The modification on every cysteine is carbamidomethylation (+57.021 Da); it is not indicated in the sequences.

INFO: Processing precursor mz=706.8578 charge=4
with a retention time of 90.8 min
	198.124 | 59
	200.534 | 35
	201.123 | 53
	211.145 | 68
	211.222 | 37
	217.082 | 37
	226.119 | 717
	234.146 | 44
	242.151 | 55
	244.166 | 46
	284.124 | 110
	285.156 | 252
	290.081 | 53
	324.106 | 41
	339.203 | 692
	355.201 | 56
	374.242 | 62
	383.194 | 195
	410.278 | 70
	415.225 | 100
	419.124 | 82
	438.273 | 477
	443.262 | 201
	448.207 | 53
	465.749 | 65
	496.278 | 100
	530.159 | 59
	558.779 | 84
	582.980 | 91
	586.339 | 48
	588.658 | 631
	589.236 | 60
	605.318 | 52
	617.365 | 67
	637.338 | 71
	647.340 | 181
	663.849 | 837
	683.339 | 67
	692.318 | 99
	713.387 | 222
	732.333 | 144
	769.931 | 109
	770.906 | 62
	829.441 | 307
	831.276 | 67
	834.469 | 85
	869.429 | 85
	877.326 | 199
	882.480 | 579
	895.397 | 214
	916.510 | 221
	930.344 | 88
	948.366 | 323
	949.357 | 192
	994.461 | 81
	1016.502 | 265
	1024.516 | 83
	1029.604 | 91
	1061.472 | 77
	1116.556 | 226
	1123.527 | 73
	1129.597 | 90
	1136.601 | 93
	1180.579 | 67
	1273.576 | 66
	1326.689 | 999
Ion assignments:
y5	617.365
y7	829.441
y7++	415.225
y8++	465.749
y10	1116.556
y10++	558.779
y12	1326.689
y12++	663.849
y13++	713.387
y14++	769.931
y16++	882.480
y16+++	588.658
b2	201.123
b7	877.326
b8	948.366
b8-H2O	930.344
int PQ-CO	198.124
int IP	211.145
int PQ	226.119
int QL	242.151
int EC	290.081
int IPQ	339.203
int EEC	419.124
int PQLV	438.273
int PDKENV	683.339
Proposed peptides:
#1 VTEECEEAIPQLVPIGETPDKENVK | high, 90%
Modified residues: only the fixed ones | Theoretical neutral mass: 2823.3848 Da | Mass error: +6.1 ppm | Explained intensity: 64% | Bond coverage: 11 of 24 | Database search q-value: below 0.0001 | From protein: Ribosomal L1 domain-containing protein 1 (Rsl1d1, Q8BVY0) | Organism: Mus musculus | Order not shown by the fragments: V1-T2, E3-E7, P10-Q11, P14-I15, G16-E17, P19-D20, K21-K25

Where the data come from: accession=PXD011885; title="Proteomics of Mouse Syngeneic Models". The analysed material came from Mus musculus. Sample conditions: strain: A20; tumor type: B cell lymphoma; extract: membrane-enriched fraction. Digestion enzyme: trypsin. Mass spectrometer: Q Exactive. Fragmentation method: HCD.